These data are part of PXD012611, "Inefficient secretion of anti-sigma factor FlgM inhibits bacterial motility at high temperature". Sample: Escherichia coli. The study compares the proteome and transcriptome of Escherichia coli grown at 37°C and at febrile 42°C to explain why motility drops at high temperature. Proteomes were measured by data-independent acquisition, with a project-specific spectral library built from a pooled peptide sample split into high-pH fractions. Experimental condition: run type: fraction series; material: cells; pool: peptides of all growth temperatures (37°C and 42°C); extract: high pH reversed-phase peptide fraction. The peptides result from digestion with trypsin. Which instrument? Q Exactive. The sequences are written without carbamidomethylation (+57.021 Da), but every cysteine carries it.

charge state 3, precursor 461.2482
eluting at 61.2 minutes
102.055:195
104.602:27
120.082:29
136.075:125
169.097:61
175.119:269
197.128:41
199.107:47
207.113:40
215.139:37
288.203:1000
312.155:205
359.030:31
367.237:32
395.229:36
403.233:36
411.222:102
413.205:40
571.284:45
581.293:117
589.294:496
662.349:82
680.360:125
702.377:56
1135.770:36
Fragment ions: 102.055 E immonium | 169.097 b2 | 175.119 y1 | 197.128 internal-PV | 199.107 internal-PT | 288.203 y2 | 312.155 internal-PVD | 395.229 internal-PTPV | 403.233 y3 | 411.222 internal-PVDV | 413.205 internal-TPVD | 571.284 y5-H2O | 581.293 b6 | 589.294 y5 | 662.349 b7-H2O | 680.360 b7 | 702.377 y6
Plausible peptides:
* APTPVDVIEGDIR, very high
Mods: none
Formula: C60H100N16O21
Calculated monoisotopic mass: 1380.7249 Da
Share of listed intensity explained: 89%
Bonds covered: 7 of 12
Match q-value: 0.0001
Taxon: Escherichia coli
Precursor neutral mass: 1380.723 Da
Order not fixed by the main ion series: A1-P2, T3-D6, E9-G10